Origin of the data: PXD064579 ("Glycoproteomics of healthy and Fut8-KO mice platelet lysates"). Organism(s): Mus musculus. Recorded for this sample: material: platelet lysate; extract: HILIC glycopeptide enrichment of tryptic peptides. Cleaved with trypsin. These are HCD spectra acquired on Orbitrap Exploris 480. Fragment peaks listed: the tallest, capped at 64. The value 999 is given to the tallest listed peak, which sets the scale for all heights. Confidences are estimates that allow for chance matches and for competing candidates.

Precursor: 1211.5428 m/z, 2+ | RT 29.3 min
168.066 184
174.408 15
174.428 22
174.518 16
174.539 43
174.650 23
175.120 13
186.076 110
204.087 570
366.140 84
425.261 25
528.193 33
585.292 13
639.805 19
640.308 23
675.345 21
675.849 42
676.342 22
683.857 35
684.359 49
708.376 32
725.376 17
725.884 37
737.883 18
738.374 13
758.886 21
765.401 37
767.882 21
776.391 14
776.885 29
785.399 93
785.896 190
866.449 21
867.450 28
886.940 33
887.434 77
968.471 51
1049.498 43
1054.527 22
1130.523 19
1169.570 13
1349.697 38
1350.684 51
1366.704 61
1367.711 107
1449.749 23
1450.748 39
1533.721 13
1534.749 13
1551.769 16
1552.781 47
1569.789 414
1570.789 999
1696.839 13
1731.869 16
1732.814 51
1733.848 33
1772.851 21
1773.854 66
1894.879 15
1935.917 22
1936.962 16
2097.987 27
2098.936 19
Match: VVN[Glycan:HexNAc2Hex4]STTGPGEHLR at M+1 (prob. 90%)
Modifications: an N-glycan of composition HexNAc2Hex4 on N3
Chemical formula: C97H161N21O50
Theoretical neutral mass: 2420.0701 Da
Matched intensity: 77%
Cleavages seen: 6 of 12
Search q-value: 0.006
Order taken from the database: V1-N3, S4-T5, P8-E10, H11-L12
Annotation:
y1 +R: 175.120
y3 +HL: 425.261
y6 +PGE: 708.376
y7 +G: 765.401
y8 +T: 866.449
y10 +ST: 1054.527
b6-NH3: 585.292
b8-H2O: 738.374
HexNAc-2H2O: 168.066
HexNAc-H2O: 186.076
HexNAc: 204.087
HexHexNAc: 366.140
Hex2HexNAc: 528.193
Y0 2+: 683.857
Y1 2+: 785.399
Y2 2+: 886.940
Y0: 1366.704
Y1: 1569.789
Y2: 1772.851
Y0 2+ M+1: 684.359
Y1 2+ M+1: 785.896
y8 M+1: 867.450
Y2 2+ M+1: 887.434
Y0 M+1: 1367.711
Y1 M+1: 1570.789
Y2 M+1: 1773.854